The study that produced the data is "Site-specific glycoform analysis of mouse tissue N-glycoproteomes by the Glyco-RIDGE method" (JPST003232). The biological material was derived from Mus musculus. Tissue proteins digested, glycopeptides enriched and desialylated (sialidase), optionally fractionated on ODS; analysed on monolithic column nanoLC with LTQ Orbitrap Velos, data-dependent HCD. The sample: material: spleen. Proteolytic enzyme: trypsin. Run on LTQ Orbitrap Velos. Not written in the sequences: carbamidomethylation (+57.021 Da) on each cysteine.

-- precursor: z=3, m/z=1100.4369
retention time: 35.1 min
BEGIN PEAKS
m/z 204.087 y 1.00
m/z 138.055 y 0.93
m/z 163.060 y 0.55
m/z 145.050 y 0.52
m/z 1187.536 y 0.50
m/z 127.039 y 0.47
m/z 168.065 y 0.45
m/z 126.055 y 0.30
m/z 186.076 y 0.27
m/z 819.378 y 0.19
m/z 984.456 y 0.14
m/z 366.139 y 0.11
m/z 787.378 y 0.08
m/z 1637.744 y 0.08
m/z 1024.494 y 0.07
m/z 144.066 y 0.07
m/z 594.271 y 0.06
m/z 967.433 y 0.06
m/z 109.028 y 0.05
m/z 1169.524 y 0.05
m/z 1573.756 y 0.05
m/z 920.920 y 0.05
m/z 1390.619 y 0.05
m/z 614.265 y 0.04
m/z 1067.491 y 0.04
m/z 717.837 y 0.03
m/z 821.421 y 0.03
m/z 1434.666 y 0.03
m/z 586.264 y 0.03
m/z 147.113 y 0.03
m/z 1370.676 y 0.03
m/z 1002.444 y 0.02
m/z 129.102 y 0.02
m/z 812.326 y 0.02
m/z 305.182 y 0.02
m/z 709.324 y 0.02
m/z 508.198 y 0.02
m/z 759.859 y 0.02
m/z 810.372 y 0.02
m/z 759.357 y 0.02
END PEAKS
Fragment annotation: 129.102 = y1-H2O; 138.055 = oxonium HexNAc fragment; 144.066 = oxonium HexNAc fragment; 147.113 = y1; 168.065 = oxonium HexNAc-2H2O; 186.076 = oxonium HexNAc-H2O; 204.087 = oxonium HexNAc; 305.182 = y3; 366.139 = oxonium HexHexNAc; 586.264 = a5; 614.265 = b5; 717.837 = Y0^2; 819.378 = Y1^2; 821.421 = y8; 920.920 = Y2^2; 1434.666 = Y0; 1637.744 = Y1
Candidate: IM[+15.9949]ESHPN[+1864.6342]GTFSAK
Match confidence: 0.90
Calculated monoisotopic mass: 3298.2951 Da | Mass error: -1.9 ppm | Share of listed intensity explained: 52% | Cleavages seen: 3 of 12 | From protein: Immunoglobulin heavy constant mu (Ighm, P01872) | Position in protein: 274-286 | Taxon: Mus musculus